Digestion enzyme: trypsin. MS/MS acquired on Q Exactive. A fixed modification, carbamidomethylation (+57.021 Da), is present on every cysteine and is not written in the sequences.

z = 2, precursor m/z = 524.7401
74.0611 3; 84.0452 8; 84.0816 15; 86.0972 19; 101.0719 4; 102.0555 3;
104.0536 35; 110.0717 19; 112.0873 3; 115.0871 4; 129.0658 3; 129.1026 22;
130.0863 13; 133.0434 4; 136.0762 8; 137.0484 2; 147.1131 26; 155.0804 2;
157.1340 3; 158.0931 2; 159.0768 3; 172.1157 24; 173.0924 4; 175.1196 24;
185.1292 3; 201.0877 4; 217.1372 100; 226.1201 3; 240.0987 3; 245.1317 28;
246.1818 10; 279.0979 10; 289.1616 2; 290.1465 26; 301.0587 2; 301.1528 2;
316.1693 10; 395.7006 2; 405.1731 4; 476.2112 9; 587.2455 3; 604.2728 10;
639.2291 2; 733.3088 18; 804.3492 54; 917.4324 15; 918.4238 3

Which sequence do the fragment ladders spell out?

Precursor record: m/z 524.7401 | charge 2+ | neutral mass 1047.466 Da.

Series: y; read from: C-terminus; start: water plus a proton (19.018):
y1 175.1196: +156.1018 = R
y2 290.1465: +115.0269 = D
y3 405.1731: +115.0266 = D
y4 476.2112: +71.0381 = A
y5 604.2728: +128.0616 = Q
y6 733.3088: +129.0360 = E
y7 804.3492: +71.0404 = A
y8 917.4324: +113.0832 = L/I
Interval from the last y ion to the full peptide (MH+): 131.04 = M

b series | from N-terminus | start H+ (1.007):
b2 245.1317: +244.1244 = tentatively F + P, or L/I + M, order unknown
b3 316.1693: +71.0376 = A

The matched sequence, MLAEQADDR, has a theoretical mass of 1047.466 Da. The steps do not tell L from I, so the letters chosen there are not shown by the ladders.

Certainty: 99%
Identified fragments:
  175.1196 y1
  290.1465 y2
  405.1731 y3
  476.2112 y4
  604.2728 y5
  733.3088 y6
  804.3492 y7
  917.4324 y8
  245.1317 b2
  316.1693 b3
  158.0931 y1-NH3
  587.2455 y5-NH3
  217.1372 a2
  157.1340 int LA-CO
  173.0924 int AE-CO
  185.1292 int LA
  201.0877 int AE
  84.0452 Imm-E-H2O
  86.0972 Imm-L/I
  101.0719 Imm-Q
  102.0555 Imm-E
  104.0536 Imm-M
  112.0873 Imm-R-NH3